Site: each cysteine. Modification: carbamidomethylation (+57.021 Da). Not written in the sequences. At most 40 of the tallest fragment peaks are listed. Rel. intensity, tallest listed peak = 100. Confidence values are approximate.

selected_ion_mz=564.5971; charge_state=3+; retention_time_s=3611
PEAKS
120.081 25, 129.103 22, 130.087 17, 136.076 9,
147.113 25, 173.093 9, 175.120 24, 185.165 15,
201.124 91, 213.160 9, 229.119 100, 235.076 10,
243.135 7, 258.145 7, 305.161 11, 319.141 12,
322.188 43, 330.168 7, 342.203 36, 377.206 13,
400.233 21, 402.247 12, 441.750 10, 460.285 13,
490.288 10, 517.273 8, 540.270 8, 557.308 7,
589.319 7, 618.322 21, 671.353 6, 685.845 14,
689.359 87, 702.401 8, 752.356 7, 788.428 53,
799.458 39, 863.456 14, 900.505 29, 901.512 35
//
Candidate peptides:
* M[Oxidation]SSPCHIEMILTEK | strong, 90%
Error: -2.0 ppm
Intensity explained: 15%
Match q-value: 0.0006
Protein match: Large ribosomal subunit protein uL22 (RPL17, P18621)
Organism: Homo sapiens
Observed mass: 1690.769 Da
Peak annotations: y1-H2O = 129.103, y1-NH3 = 130.087, y1 = 147.113, b2 = 235.076, y2-H2O = 258.145, y3 = 377.206, y4 = 490.288, y9²⁺ = 557.308, y11²⁺ = 685.845, y7 = 863.456

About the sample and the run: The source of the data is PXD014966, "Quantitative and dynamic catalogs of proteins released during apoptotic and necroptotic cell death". Taxonomy: Homo sapiens. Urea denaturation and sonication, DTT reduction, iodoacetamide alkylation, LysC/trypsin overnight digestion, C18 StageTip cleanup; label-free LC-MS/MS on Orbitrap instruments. Recorded for this sample: time: 7 h; method: label-free. Enzyme: trypsin. Fragmentation: HCD.